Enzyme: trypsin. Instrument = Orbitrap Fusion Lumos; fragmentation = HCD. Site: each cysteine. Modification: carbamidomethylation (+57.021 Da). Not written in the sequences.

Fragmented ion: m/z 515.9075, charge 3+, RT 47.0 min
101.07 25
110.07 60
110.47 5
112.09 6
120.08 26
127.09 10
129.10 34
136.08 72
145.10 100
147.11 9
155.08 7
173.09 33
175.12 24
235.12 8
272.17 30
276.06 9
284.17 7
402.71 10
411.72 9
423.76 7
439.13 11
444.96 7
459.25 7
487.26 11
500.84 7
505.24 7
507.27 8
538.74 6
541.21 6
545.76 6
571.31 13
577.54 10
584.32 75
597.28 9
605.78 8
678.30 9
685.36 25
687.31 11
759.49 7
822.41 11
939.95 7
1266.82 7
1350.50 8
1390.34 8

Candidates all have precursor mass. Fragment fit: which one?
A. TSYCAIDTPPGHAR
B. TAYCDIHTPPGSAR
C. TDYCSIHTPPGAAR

Choice B (TAYCDIHTPPGSAR). Matched fragment ions of the b and y series: 1 for A, 9 for B and 1 for C.

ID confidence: 0.99
What each peak is:
* 175.12 = y1 +R
* 487.26 = y5
* 584.32 = y6 +P
* 685.36 = y7 +T
* 822.41 = y8 +H
* 411.72 = y8^2+
* 605.78 = y11^2+ +CDI
* 687.31 = y12^2+ +Y
* 173.09 = b2 +TA
* 402.71 = y8-H2O^2+
* 459.25 = y9-H2O^2+
* 597.28 = y11-NH3^2+
* 678.30 = y12-H2O^2+
* 155.08 = b2-H2O
* 145.10 = a2
* 276.06 = internal CD
* 439.13 = internal YCD
* 110.07 = immonium H
* 112.09 = immonium R-NH3
* 136.08 = immonium Y